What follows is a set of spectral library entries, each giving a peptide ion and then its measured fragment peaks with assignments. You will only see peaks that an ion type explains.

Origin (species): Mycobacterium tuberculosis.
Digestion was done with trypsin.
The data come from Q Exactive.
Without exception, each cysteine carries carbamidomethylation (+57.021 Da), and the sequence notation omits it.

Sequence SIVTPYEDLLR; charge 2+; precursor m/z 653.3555
173.128: 100 [a2], 175.118: 84 [y1],
183.114: 19 [b2-H2O], 201.123: 87 [b2],
401.287: 18 [y3], 645.362: 21 [y5],
905.483: 45 [y7], 1006.502: 19 [y8]
Assignment confidence: high, 99%

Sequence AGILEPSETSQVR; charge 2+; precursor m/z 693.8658
143.118: 5 [int. GI-CO], 158.092: 5 [y1-NH3],
171.113: 3 [int. GI], 175.118: 18 [y1],
185.091: 3 [int. PS], 215.139: 7 [int. LE-CO],
242.148: 30 [b3], 243.131: 6 [int. LE],
327.237: 8 [a4], 355.230: 5 [b4],
456.278: 7 [a5], 484.269: 5 [b5],
489.273: 5 [y4], 590.330: 5 [y5],
885.434: 5 [y8-H2O], 886.425: 4 [y8-NH3],
903.439: 100 [y8], 1014.503: 7 [y9-H2O],
1032.508: 17 [y9], 1145.589: 6 [y10]
Assignment confidence: high, 99%

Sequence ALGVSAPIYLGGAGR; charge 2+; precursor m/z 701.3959
136.075: 18 [imm(Y)], 157.134: 44 [a2],
158.094: 15 [y1-NH3], 175.118: 61 [y1],
185.127: 39 [b2], 186.087: 9 [int. GGA],
242.149: 50 [b3], 256.129: 8 [int. SAP],
417.219: 15 [y5], 530.306: 10 [y6],
693.364: 14 [y7], 886.481: 8 [y9-NH3],
903.503: 100 [y9], 974.545: 15 [y10],
1061.561: 68 [y11], 1217.671: 15 [y13]
Assignment confidence: high, 99%